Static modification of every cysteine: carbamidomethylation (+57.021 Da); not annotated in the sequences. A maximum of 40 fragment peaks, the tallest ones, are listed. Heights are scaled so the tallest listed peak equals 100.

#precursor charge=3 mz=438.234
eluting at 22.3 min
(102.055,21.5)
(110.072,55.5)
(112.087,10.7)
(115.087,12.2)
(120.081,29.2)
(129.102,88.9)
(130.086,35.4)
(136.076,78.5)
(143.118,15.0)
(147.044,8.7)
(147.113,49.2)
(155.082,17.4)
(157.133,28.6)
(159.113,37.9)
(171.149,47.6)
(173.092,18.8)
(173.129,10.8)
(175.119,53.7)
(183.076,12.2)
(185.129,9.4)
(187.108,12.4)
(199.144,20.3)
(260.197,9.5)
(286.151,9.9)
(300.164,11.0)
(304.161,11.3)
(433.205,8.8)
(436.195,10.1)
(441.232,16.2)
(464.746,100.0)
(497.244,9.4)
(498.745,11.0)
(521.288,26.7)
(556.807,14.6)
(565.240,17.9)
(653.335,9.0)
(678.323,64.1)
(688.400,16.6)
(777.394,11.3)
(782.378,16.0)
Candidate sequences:
1) EAALGGRPEVGEK (0.90)
Chemical formula: C55H93N17O20
Theoretical neutral mass: 1311.6783 Da
Backbone bonds with an ion: 5 of 12
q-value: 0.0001
Precursor neutral mass: 1311.680 Da
Residues whose order the peaks leave open: E1-A2, G5-E9, V10-E12
Labelled peaks:
(102.055,21.5) <a1>
(110.072,55.5) <?>
(112.087,10.7) <imm R-NH3>
(115.087,12.2) <?>
(120.081,29.2) <?>
(129.102,88.9) <y1-H2O>
(130.086,35.4) <y1-NH3>
(136.076,78.5) <?>
(143.118,15.0) <?>
(147.044,8.7) <?>
(147.113,49.2) <y1>
(155.082,17.4) <?>
(157.133,28.6) <?>
(159.113,37.9) <?>
(171.149,47.6) <?>
(173.092,18.8) <a2>
(173.129,10.8) <?>
(175.119,53.7) <?>
(183.076,12.2) <b2-H2O>
(185.129,9.4) <?>
(187.108,12.4) <?>
(199.144,20.3) <?>
(260.197,9.5) <?>
(286.151,9.9) <?>
(300.164,11.0) <?>
(304.161,11.3) <?>
(433.205,8.8) <?>
(436.195,10.1) <?>
(441.232,16.2) <b9 2+>
(464.746,100.0) <y9 2+>
(497.244,9.4) <?>
(498.745,11.0) <?>
(521.288,26.7) <y10 2+>
(556.807,14.6) <y11 2+>
(565.240,17.9) <?>
(653.335,9.0) <?>
(678.323,64.1) <?>
(688.400,16.6) <?>
(777.394,11.3) <?>
(782.378,16.0) <?>

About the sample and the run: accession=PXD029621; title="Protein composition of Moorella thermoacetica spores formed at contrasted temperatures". The sample is from Moorella thermoacetica ATCC 39073. Digestion was done with trypsin. The spectra come from Exactive Plus, and fragmentation was by HCD.